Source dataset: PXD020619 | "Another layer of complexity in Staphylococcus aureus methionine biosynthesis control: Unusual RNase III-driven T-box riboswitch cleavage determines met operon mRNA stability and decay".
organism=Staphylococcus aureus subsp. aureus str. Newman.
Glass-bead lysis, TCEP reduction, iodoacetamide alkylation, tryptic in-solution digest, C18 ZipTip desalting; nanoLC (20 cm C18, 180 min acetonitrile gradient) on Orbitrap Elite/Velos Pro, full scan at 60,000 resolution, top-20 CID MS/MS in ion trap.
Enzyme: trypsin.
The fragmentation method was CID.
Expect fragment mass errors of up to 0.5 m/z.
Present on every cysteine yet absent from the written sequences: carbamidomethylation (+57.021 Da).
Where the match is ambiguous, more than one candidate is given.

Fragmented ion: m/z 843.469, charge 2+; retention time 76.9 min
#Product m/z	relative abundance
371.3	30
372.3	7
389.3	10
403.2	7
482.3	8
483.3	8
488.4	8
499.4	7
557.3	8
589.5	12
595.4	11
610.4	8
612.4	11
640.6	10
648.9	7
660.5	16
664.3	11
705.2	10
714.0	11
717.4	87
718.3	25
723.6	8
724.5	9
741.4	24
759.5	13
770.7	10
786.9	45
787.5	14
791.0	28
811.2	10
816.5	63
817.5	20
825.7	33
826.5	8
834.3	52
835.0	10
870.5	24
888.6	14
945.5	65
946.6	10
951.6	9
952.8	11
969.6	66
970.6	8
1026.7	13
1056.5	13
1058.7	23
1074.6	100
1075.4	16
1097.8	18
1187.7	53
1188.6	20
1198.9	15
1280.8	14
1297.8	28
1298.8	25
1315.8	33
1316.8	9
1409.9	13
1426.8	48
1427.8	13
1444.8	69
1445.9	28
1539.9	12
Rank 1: LKEQLEEVGATVEIK [about even, 50%]; or LKEQLEEVGATVELK [about even, 50%]
Mass alone cannot separate the I and L versions.
Observed mass: 1684.923 Da
Peak labels (first sequence): 371.3: b3, 389.3: y3, 482.3: b4-NH3, 488.4: y4, 499.4: b4, 589.5: y5, 595.4: b5-NH3, 612.4: b5, 660.5: y6, 714.0: b13 2+ or y13-H2O 2+, 717.4: y7, 718.3: y7 M+1, 723.6: b6-H2O, 724.5: b6-NH3, 741.4: b6, 770.7: b14 2+, 786.9: y14 2+, 816.5: y8, 817.5: y8 M+1, 834.3: parent-H2O 2+, 870.5: b7, 945.5: y9, 946.6: y9 M+1, 951.6: b8-H2O, 969.6: b8, 970.6: b8 M+1, 1026.7: b9, 1074.6: y10, 1075.4: y10 M+1, 1187.7: y11, 1188.6: y11 M+1, 1280.8: b12-NH3, 1297.8: b12, 1298.8: b12 M+1, 1315.8: y12, 1316.8: y12 M+1, 1426.8: b13, 1427.8: b13 M+1, 1444.8: y13, 1445.9: y13 M+1, 1539.9: b14